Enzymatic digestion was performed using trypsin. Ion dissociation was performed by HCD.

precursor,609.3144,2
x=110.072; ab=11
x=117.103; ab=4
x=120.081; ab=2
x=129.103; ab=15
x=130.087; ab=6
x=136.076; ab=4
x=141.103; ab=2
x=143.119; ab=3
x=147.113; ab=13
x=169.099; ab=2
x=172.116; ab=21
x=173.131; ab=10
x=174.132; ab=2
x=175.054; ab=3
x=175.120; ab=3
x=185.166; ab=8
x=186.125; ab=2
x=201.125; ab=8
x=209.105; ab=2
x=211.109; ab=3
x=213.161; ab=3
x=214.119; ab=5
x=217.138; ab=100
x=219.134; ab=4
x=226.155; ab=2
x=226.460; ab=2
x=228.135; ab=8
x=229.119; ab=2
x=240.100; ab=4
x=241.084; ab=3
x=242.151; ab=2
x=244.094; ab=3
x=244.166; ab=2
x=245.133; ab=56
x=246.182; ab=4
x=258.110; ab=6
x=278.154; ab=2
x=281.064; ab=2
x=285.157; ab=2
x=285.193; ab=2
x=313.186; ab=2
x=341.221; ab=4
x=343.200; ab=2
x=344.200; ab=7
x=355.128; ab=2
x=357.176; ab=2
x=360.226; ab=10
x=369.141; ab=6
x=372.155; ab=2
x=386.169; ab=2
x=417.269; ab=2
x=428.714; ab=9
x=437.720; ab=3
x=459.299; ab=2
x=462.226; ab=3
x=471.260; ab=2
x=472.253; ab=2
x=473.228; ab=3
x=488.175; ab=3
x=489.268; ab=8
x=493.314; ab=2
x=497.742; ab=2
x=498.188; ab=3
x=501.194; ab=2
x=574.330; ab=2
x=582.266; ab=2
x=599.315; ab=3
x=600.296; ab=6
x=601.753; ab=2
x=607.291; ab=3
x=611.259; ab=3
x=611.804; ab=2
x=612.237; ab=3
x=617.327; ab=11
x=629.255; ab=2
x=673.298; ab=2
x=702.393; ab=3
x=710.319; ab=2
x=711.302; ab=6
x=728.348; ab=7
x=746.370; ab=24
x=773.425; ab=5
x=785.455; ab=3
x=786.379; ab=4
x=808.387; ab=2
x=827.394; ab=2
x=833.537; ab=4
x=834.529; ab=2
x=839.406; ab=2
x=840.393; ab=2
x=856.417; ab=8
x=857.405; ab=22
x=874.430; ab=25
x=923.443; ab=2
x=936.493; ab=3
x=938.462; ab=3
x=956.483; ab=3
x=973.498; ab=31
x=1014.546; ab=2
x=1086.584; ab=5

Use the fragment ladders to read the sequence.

Given a precursor m/z of 609.3144 and a charge of 2+, the neutral mass equals 1216.614 Da.

y ladder, starting at 19.018 for water plus a proton, read from the C-terminus:
y1 147.113: +128.095 = K
y2 246.182: +99.069 = V
y3 360.226: +114.044 = N
y4 489.268: +129.042 = E
y5 617.327: +128.059 = Q
y6 746.370: +129.043 = E
y7 874.430: +128.060 = Q
y8 973.498: +99.068 = V
y9 1086.584: +113.086 = L/I
Gap from the last y ion to MH+: 131.04 = M

Take a proton (1.007) as the start and read the b series from the N-terminus:
b2 245.133: +244.126 = a gap that may be F + P, or L/I + M (this step gives no order)
b3 344.200: +99.067 = V

Spectrum assigned to MLVQEQENVK (calc. 1216.612 Da). Note that the steps do not separate L from I.

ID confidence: very strong
Peak labels:
m/z 129.103: y1-H2O
m/z 130.087: y1-NH3
m/z 147.113: y1
m/z 185.166: LV-CO internal
m/z 186.125: NV-CO internal
m/z 213.161: LV internal
m/z 214.119: NV internal
m/z 217.138: a2
m/z 228.135: VQ internal
m/z 240.100: QE-H2O internal
m/z 244.094: EN internal
m/z 245.133: b2
m/z 246.182: y2
m/z 258.110: QE internal
m/z 341.221: LVQ internal
m/z 343.200: y3-NH3
m/z 344.200: b3
m/z 357.176: VQE internal
m/z 360.226: y3
m/z 372.155: QEN internal
m/z 386.169: QEQ internal
m/z 428.714: y7-H2O^2
m/z 437.720: y7^2
m/z 471.260: y4-H2O
m/z 489.268: y4
m/z 501.194: EQEN internal
m/z 599.315: y5-H2O
m/z 600.296: y5-NH3
m/z 617.327: y5
m/z 746.370: y6
m/z 840.393: b7-H2O
m/z 856.417: y7-H2O
m/z 857.405: y7-NH3
m/z 874.430: y7
m/z 973.498: y8
m/z 1086.584: y9